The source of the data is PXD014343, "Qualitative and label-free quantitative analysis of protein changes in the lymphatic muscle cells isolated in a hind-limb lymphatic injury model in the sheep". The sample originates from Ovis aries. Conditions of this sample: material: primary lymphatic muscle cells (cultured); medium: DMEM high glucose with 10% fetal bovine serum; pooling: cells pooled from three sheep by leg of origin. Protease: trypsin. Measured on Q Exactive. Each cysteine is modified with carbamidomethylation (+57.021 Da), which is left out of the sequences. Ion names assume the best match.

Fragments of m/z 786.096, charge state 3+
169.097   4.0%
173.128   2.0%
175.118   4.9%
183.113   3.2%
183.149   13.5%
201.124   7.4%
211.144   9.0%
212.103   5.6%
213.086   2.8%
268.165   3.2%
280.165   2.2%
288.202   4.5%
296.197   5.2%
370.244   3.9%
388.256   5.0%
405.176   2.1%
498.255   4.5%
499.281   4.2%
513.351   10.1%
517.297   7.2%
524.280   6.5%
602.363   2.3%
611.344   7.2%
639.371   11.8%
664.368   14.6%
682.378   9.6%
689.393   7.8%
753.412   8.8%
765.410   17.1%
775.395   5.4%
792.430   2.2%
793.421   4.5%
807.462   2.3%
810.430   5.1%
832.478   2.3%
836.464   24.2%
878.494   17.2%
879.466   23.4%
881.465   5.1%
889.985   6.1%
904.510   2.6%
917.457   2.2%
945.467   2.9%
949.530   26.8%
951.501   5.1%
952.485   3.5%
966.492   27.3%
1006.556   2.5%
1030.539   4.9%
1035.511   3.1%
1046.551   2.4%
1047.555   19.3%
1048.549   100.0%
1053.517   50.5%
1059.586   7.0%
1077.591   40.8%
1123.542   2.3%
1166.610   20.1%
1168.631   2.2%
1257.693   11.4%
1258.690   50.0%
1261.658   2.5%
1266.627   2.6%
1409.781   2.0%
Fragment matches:
y9+: 1053.517
b12+: 1077.591
y8+: 966.492
b10+: 949.530
y7+: 879.466
y10+: 1166.610
b9+: 878.494
b8+: 765.410
y5+: 664.368
internal LS: 201.124
y4+: 517.297
b12-H2O+: 1059.586
y6-NH3+: 775.395
y3+: 388.256
internal PASEL: 498.255
y4-H2O+: 499.281
b2+: 169.097
y3-H2O+: 370.244
internal LS-H2O: 183.113
b3+: 268.165
y9-H2O+: 1035.511
y11-H2O+: 1261.658
y6+: 792.430
internal QFE: 405.176
internal LS-CO: 173.128
Peptide call: APVPASELLAAGILSSSQFEQLK
Confidence: 98%
Modifications: none
Molecular formula: C106H174N26O34
Calculated mass: 2355.2686 Da
Cleavages seen: 14 of 22
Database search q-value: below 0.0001
Measured neutral mass: 2355.266 Da
Residues the ladder does not order: A1-P2, P4-L8, A11-G12, Q21-K23